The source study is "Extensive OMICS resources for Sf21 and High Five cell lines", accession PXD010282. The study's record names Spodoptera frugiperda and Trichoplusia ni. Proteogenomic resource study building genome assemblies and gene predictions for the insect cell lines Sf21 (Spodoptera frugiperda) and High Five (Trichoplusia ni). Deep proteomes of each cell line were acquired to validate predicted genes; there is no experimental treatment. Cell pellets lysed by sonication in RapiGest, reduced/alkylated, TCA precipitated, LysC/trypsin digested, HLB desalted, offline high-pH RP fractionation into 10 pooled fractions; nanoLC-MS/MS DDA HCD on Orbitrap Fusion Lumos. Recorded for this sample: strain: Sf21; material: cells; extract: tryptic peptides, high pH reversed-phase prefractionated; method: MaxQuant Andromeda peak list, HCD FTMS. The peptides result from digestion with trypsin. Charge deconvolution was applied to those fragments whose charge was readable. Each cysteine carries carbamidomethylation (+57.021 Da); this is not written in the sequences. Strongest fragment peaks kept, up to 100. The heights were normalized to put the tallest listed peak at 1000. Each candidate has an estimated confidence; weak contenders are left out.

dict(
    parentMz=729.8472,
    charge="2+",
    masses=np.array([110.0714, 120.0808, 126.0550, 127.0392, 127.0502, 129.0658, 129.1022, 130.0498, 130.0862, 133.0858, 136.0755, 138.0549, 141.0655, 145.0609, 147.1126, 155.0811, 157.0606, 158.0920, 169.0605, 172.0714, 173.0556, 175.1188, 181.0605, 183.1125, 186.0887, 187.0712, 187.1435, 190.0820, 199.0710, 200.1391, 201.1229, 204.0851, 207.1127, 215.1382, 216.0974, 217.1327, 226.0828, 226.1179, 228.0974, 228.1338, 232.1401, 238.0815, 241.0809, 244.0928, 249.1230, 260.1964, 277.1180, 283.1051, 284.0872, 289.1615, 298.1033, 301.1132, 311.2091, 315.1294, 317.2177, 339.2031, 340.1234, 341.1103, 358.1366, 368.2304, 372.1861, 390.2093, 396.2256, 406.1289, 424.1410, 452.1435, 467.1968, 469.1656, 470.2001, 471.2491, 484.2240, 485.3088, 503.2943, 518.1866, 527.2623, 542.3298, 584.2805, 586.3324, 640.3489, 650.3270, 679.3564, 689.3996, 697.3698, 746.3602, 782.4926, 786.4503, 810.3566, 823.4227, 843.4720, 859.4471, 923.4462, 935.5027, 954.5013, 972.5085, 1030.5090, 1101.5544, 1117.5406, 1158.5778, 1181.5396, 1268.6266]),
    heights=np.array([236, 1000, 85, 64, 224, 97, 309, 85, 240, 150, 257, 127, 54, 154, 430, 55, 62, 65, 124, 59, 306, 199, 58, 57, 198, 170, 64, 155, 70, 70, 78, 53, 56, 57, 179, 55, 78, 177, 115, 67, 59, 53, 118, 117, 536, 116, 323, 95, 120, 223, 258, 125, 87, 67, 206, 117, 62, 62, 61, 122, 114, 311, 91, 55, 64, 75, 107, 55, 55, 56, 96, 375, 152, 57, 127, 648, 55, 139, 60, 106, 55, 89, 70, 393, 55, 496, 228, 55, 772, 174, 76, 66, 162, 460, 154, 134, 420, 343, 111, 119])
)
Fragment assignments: 147.1126 [y_1], 260.1964 [y_2], 317.2177 [y_3], 485.3088 [y_5], 542.3298 [y_6], 689.3996 [y_7], 786.4503 [y_8], 843.4720 [y_9], 972.5085 [y_10], 1101.5544 [y_11], 1158.5778 [y_12], 173.0556 [b_2], 301.1132 [b_3], 358.1366 [b_4], 129.1022 [y_1-H2O], 130.0862 [y_1-NH3], 954.5013 [y_10-H2O], 1268.6266 [y_13-H2O], 283.1051 [b_3-H2O], 284.0872 [b_3-NH3], 340.1234 [b_4-H2O], 341.1103 [b_4-NH3], 469.1656 [b_5-H2O], 145.0609 [a_2], 129.0658 [internal AG], 155.0811 [internal GP], 158.0920 [internal QG-CO], 169.0605 [internal GE-H2O], 186.0887 [internal QG], 187.0712 [internal GE], 216.0974 [internal DQ-CO], 226.1179 [internal GPA], 244.0928 [internal DQ], 315.1294 [internal QGE], 339.2031 [internal PAGI], 527.2623 [internal PFGPAG], 120.0808 [imm F]
Candidate: GDQGEEGPFGPAGIK
Posterior probability: 0.99
Elemental formula: C63H95N17O23; Theoretical neutral mass: 1457.6787 Da; Explained intensity: 52%; Bonds covered: 12 of 14; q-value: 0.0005